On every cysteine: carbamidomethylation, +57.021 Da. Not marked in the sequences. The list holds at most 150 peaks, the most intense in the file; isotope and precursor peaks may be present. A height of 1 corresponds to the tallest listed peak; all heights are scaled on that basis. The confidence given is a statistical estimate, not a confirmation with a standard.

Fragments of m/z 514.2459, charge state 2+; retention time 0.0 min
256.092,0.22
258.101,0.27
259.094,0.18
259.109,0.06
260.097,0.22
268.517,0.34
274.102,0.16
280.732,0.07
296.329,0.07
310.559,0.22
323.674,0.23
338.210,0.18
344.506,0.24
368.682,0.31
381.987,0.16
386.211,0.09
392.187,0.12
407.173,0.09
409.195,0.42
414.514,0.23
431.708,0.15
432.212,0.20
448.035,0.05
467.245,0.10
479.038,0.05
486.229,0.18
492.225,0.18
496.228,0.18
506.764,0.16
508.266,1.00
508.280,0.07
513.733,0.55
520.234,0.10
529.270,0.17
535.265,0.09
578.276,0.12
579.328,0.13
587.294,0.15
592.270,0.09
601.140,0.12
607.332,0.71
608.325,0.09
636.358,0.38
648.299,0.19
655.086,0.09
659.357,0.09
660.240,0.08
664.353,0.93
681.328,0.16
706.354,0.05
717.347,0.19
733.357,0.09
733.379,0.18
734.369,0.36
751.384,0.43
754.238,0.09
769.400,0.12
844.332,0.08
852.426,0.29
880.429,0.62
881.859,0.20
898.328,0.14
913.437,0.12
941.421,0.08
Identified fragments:
409.20  b3
508.27  b4
607.33  b5
664.35  b6
751.38  b7
880.43  b8
259.09  y2-H2O
323.67  b6-H2O++
733.38  b7-H2O
431.71  b8-H2O++
636.36  a6
256.09  internal GSE-H2O
274.10  internal GSE
Possible identities: {"RHDVVGSEE": "99%"}
Modifications: none | Molecular formula: C41H66N14O17 | Theoretical neutral mass: 1026.4730 Da | Share of listed intensity explained: 42% | Species: Brucella abortus | Precursor neutral mass: 1026.477 Da | Residues the ladder does not order: R1-D3

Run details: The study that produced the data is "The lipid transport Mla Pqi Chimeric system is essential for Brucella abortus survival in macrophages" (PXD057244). Sample: Brucella abortus. Sample conditions: material: cell lysate; extract: Strep-tag affinity pull-down of MpcA (MagStrep XT beads). Proteins were digested with trypsin. Data acquired on timsTOF Pro.